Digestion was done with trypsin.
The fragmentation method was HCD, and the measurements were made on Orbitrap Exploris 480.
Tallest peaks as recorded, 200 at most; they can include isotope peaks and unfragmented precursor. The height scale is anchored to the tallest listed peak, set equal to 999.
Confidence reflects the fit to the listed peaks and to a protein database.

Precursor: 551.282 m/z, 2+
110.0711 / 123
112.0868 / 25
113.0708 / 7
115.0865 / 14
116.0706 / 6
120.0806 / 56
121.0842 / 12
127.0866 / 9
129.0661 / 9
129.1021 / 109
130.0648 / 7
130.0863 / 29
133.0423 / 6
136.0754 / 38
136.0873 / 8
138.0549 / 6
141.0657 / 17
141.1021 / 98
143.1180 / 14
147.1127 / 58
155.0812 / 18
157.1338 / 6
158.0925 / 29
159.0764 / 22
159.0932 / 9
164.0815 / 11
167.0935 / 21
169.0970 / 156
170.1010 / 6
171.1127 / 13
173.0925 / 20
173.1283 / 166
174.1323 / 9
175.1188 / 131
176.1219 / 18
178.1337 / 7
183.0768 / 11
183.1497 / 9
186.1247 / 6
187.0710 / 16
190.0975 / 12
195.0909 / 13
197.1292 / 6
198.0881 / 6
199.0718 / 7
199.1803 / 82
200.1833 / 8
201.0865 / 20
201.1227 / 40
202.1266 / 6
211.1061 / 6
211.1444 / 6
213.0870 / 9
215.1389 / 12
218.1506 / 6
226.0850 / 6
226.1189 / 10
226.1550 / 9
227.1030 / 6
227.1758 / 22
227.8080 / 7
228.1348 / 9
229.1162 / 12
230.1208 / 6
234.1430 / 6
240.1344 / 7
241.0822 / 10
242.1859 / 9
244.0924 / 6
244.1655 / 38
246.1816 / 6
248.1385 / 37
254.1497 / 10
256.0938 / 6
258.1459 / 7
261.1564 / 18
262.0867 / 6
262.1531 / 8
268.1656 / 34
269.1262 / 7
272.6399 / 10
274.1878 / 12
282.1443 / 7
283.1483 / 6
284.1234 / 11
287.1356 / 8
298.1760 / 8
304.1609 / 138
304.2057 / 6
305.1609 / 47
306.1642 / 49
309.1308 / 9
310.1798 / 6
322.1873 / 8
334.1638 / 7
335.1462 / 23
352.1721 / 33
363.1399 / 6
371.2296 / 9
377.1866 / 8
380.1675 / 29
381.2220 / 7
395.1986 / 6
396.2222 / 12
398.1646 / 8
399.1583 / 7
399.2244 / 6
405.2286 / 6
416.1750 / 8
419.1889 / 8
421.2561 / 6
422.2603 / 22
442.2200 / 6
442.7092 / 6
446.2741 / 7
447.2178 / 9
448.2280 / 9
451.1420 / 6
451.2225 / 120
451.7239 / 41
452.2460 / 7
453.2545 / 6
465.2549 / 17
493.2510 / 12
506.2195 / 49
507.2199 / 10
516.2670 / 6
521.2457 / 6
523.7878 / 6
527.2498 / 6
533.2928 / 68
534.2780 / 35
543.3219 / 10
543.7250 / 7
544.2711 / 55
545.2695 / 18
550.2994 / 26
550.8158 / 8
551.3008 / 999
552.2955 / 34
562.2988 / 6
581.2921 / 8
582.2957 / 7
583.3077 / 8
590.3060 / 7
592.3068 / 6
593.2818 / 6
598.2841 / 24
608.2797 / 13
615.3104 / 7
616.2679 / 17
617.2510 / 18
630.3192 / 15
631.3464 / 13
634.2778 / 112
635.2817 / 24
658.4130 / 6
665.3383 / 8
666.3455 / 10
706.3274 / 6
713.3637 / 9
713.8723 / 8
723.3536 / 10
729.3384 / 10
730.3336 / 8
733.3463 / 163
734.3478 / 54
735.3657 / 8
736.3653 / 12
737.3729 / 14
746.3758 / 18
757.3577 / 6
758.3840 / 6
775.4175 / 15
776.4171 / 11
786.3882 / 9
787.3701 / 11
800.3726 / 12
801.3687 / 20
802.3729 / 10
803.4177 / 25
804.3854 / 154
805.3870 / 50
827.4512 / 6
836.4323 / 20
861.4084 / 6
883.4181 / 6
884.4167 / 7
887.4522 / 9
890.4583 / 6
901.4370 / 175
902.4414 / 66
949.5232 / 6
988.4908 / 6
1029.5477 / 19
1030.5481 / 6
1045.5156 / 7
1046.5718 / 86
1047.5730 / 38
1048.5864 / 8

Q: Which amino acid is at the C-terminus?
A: Arginine, symbol R.

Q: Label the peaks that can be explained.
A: y1 = 175.1188, y2 = 304.1609, y3 = 419.1889, y4 = 506.2195, y5 = 634.2778, y6 = 733.3463, y7 = 804.3854, y8 = 901.4370, y8^2 = 451.2225, b2 = 201.1227, b3 = 298.1760, y1-NH3 = 158.0925, y2-NH3 = 287.1356, y5-H2O = 616.2679, y5-NH3 = 617.2510, y5-NH3^2 = 309.1308, y8-H2O = 883.4181, y8-NH3 = 884.4167, y8-H2O^2 = 442.2200, y8-NH3^2 = 442.7092, b7-NH3 = 666.3455, a2 = 173.1283, int(PAV) = 268.1656, int(PAVQ) = 396.2222, int(PAVQSD) = 598.2841, immonium R-NH3 = 112.0868, a2 M+1 = 174.1323, y1 M+1 = 176.1219, b2 M+1 = 202.1266, y2 M+1 = 305.1609, y8^2 M+1 = 451.7239, y4 M+1 = 507.2199, y5 M+1 = 635.2817, y6 M+1 = 734.3478, y7 M+1 = 805.3870, y8 M+1 = 902.4414

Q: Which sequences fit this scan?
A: SLPAVQSDER - 99%
Probably mixed in: LLANGHPILNNNHPK (3+, m/z 551.30): y1 = 147.1127, b2 = 227.1758, y2 = 244.1655, y3 = 381.2220, y6 = 723.3536, y7 = 836.4323, y8 = 949.5232, y9 = 1046.5718